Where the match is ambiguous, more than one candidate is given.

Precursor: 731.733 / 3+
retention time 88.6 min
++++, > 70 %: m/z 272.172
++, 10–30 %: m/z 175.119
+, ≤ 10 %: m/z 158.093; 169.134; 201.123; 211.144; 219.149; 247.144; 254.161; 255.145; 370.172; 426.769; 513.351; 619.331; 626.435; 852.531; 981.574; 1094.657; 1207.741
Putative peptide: GINTEQDDIILEPEILKPR
Reliability: 90%
Calculated monoisotopic mass: 2192.1689 Da; Bond coverage: 8 of 18; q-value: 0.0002; Source protein: Epoxyqueuosine reductase (queG, A0A641A5S6); Location: 257-275; Taxon: Staphylococcus aureus; Measured neutral mass: 2192.177 Da; Order taken from the database: G1-I9, P13-E14, L16-K17
Fragment ions:
y1	175.119
y2	272.172
y4	513.351
y5	626.435
y7	852.531
y7++	426.769
y8	981.574
y9	1094.657
y10	1207.741
y1-NH3	158.093
y2-H2O	254.161
y2-NH3	255.145

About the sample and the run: Sample organism: Staphylococcus aureus. Conditions of this sample: strain: SA191REV (sequence type 239); material: cells; medium: LB. Cleavage enzyme: trypsin. Note that the instrument was Q Exactive HF.